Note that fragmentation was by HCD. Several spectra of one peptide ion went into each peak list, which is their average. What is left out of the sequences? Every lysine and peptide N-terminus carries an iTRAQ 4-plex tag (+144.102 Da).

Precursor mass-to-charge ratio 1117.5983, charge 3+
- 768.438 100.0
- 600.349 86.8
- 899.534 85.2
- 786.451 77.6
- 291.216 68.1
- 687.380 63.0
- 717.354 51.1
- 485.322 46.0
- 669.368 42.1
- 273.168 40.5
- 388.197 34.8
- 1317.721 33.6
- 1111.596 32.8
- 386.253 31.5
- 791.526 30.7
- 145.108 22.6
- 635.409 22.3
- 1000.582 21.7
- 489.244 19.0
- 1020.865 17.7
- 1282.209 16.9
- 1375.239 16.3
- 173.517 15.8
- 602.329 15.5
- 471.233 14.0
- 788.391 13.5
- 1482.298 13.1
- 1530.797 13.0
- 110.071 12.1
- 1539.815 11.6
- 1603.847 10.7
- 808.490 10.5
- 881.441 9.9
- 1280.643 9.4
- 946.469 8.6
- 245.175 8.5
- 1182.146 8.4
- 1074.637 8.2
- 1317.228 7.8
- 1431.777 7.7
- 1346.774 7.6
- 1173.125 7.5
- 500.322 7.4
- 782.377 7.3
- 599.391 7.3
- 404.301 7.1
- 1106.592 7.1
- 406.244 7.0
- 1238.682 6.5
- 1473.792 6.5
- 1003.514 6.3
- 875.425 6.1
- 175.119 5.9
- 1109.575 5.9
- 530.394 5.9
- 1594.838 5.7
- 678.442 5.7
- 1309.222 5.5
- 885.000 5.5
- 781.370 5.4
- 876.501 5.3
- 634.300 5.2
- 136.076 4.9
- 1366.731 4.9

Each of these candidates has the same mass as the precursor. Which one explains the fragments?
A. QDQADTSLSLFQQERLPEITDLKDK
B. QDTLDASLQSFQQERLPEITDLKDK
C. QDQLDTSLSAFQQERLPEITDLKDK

B; QDTLDASLQSFQQERLPEITDLKDK.

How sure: 99%
Labelled peaks: 145.108 tag ion | 245.175 a1 | 273.168 b1 | 291.216 y1 | 388.197 b2 | 406.244 y2 | 471.233 b3-H2O | 489.244 b3 | 602.329 b4 | 678.442 y3 | 717.354 b5 | 788.391 b6 | 791.526 y4 | 808.490 y11²⁺ | 875.425 b7 | 946.469 b15²⁺ | 1111.596 parent-H2O³⁺ | 1182.146 y17²⁺ | 1238.682 y18²⁺ | 1280.643 b21²⁺ | 1282.209 y19²⁺ | 1309.222 y20-NH3²⁺ | 1317.721 y20²⁺ | 1346.774 y9 | 1366.731 y21-NH3²⁺ | 1375.239 y21²⁺ | 1431.777 y22²⁺ | 1473.792 y23-NH3²⁺ | 1482.298 y23²⁺ | 1530.797 b24²⁺ | 1539.815 y24²⁺